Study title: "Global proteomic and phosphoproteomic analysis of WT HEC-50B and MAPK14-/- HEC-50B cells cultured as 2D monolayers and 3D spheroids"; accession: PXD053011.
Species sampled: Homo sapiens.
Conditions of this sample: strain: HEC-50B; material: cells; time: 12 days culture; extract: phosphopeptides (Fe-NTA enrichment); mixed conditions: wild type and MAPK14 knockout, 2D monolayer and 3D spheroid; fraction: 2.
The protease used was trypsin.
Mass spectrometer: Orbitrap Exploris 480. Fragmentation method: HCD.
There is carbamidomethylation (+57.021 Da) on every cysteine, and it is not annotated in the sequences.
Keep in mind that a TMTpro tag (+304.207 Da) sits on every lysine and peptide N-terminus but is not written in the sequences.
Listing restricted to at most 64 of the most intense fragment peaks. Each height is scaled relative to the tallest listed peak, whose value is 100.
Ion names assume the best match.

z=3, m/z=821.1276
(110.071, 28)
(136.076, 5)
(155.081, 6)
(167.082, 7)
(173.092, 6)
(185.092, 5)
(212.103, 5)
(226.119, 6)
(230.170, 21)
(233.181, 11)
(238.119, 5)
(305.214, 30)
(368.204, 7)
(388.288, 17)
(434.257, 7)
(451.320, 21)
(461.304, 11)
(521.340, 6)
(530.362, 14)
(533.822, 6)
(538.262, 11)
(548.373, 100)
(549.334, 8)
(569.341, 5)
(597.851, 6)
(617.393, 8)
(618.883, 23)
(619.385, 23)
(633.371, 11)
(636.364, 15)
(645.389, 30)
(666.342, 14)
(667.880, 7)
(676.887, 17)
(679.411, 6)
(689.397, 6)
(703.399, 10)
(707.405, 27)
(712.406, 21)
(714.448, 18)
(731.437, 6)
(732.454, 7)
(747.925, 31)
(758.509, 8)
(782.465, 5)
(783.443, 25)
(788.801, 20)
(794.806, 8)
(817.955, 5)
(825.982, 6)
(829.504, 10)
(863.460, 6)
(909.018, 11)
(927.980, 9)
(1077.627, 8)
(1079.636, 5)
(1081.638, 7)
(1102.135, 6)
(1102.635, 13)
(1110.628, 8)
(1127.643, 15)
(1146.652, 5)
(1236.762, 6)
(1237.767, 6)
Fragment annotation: 451.32 is y1 +K, 548.37 is y2 +P, 549.33 is b2 +PF, 636.36 is b3 +S, 707.41 is b4 +A, 1236.76 is b6 +PK, 618.88 is b6++, 731.44 is b8++ +PQ, 530.36 is y2-H2O, 617.39 is y3-H3PO4, 714.45 is y4-H3PO4, 1127.64 is y8-H3PO4, 689.40 is b4-H2O, 521.34 is a2, 679.41 is a4, 305.21 is cleaved tag, 619.39 is b6++ M+1, 1237.77 is b6 M+1
Call: PFSAPKPQTSPS[+79.9663]PK (prob. 75%); PFSAPKPQTS[+79.9663]PSPK (prob. 25%)
The peaks do not settle the modification site.
Neutral mass: 2460.361 Da